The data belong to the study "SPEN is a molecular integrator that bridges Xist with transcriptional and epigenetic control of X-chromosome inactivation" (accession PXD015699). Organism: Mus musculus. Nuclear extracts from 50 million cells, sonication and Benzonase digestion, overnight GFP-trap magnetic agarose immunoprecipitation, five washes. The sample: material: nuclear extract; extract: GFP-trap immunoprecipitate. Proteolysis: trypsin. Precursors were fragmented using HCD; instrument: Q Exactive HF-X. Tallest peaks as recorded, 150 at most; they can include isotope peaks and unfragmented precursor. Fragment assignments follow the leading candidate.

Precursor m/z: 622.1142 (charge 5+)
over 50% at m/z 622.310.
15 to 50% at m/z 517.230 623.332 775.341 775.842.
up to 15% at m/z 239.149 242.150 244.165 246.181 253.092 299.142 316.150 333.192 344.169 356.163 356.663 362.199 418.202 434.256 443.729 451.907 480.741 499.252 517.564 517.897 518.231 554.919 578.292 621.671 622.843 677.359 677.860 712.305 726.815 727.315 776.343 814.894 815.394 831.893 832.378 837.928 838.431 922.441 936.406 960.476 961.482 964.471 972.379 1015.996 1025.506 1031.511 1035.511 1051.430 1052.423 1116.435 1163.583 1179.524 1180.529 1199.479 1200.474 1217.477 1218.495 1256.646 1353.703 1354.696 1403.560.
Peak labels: y4 at 434.256 | y9 at 960.476 | y9++ at 480.741 | y10 +A at 1031.511 | y12 +PK at 1256.646 | y13 +P at 1353.703 | y13++ at 677.359 | y13+++ at 451.907 | y16++ +PSH at 837.928 | b5-H2O++ at 299.142 | b6-NH3 at 712.305 | b6-H2O++ at 356.163 | b8-NH3 at 922.441 | b9-NH3 at 1035.511 | b10-NH3 at 1163.583 | b6-H2O++ iso1 at 356.663 | y13++ iso1 at 677.860 | y16++ iso1 at 838.431 | y9 iso1 at 961.482 | y13 iso1 at 1354.696
Shortlist:
  QTFTHNPLLQHDPSHPPKAPNSNNSSIK 60%
Neutral mass: 3105.535 Da
Apparently also in the isolation window: SDLPGSEKDNEDGSTWK [z=3] - b3 at 316.150 | y2 at 333.192 | y5 at 578.292 | y8 at 936.406 | y9 at 1051.430 | y10 at 1179.524